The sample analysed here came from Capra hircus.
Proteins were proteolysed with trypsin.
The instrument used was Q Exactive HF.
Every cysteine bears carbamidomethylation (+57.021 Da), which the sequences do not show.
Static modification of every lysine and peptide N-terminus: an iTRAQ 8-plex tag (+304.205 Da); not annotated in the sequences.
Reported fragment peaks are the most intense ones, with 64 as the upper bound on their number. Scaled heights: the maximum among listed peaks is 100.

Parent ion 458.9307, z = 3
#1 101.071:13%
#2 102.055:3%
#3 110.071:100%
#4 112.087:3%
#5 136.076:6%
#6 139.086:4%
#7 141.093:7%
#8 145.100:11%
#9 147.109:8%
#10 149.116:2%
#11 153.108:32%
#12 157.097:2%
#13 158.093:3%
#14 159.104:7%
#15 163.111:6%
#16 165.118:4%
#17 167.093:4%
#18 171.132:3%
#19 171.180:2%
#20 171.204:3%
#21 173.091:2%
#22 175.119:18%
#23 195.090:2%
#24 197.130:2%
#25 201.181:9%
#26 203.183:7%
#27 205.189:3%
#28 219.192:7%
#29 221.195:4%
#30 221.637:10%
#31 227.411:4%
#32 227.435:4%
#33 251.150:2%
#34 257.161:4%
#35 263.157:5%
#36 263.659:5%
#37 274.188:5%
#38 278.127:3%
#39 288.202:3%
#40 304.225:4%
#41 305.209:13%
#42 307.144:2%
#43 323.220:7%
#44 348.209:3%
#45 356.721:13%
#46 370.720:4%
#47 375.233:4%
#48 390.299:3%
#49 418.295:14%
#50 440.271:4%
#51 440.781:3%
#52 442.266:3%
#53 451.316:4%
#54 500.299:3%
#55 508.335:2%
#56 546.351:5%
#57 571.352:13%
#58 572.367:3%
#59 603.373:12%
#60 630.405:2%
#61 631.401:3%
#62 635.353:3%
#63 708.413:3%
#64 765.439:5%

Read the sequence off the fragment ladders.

Precursor at m/z 458.9307 and 3+, hence neutral mass 1373.770 Da.

y-ion ladder, read starting at the C-terminus, from H2O plus a proton (19.018):
y1 175.119: +156.101 = R
y2 274.188: +99.069 = V
y3 375.233: +101.045 = T
y5 635.353: +260.120 = a gap that fits L/I + M(+15.99), or P + Y (order open)
Delta (MH+ - last y): 739.42 = a gap that this step does not resolve

Take a proton (1.007) as the start and read the b series from the N-terminus:
b1 418.295: +417.288 = L/I with the terminal +304.21
b2 546.351: +128.056 = Q
b3 603.373: +57.022 = G

b 603.373 plus y 635.353 differs from the neutral mass plus two protons by 137.06 = H

Result: LQGH<gap 260.120>TVR, incomplete where a mass is shown. Read L as L or I.

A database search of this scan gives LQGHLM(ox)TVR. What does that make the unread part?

LM(ox) accounts for the 260.120 gap (calc. 260.119).
The peptide's calculated mass is 1373.776 Da.

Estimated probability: 99%
Marked peaks: 101.071 (immonium Q), 110.071 (immonium H), 112.087 (immonium R-NH3), 158.093 (y1-NH3), 175.119 (y1), 257.161 (y2-NH3), 274.188 (y2), 305.209 (intact tag), 370.720 (b4^2), 375.233 (y3), 390.299 (a1), 418.295 (b1), 546.351 (b2), 571.352 (y5-CH4SO), 603.373 (b3), 635.353 (y5), 708.413 (y6-CH4SO)